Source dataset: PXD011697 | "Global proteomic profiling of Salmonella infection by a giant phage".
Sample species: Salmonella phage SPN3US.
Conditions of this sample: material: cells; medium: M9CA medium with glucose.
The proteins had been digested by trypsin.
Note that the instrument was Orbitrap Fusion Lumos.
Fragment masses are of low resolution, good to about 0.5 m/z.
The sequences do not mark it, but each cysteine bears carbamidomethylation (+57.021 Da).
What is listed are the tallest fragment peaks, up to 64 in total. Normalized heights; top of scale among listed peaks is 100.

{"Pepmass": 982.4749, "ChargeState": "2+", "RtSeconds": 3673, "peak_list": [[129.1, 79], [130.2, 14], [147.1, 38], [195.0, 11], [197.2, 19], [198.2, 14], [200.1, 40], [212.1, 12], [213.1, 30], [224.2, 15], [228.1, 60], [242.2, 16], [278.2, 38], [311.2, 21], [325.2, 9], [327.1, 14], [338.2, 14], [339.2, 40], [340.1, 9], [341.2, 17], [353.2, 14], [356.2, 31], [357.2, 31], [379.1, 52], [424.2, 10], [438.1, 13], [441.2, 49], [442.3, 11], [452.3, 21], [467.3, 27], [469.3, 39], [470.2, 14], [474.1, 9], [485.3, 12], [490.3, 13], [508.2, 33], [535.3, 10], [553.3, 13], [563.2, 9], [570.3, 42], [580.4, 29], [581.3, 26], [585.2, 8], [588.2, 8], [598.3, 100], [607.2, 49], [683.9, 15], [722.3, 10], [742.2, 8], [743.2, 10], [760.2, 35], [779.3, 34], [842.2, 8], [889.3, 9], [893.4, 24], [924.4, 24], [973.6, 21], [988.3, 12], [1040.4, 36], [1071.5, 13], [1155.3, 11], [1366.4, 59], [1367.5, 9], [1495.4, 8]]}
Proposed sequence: KLNIEPNDFNGDVETMK
How sure: 99%
Modified residues: none | Chemical formula: C84H134N22O30S | Monoisotopic mass: 1962.9357 Da | Intensity explained: 64% | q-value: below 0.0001 | Protein match: Uncharacterized protein (SPN3US_0029, G5DEC2) | Protein positions: 26-42 | Organism: Salmonella phage | Observed mass: 1962.935 Da
Fragment matches: 129.1 (y1-H2O) | 147.1 (y1) | 224.2 (b2-H2O) | 242.2 (b2) | 278.2 (y2) | 338.2 (b3-H2O) | 339.2 (b3-NH3) | 356.2 (b3) | 379.1 (y3) | 438.1 (y8-H2O++) | 441.2 (a4) | 452.3 (b4-NH3) | 469.3 (b4) | 470.2 (b4 13C) | 490.3 (y4-H2O) | 508.2 (y4) | 570.3 (a5) | 580.4 (b5-H2O) | 598.3 (b5) | 607.2 (y5) | 683.9 (y12++) | 722.3 (y6) | 779.3 (y7) | 893.4 (y8) | 924.4 (b8) | 973.6 (precursor-H2O++) | 1040.4 (y9) | 1071.5 (b9) | 1155.3 (y10) | 1366.4 (y12) | 1367.5 (y12 13C)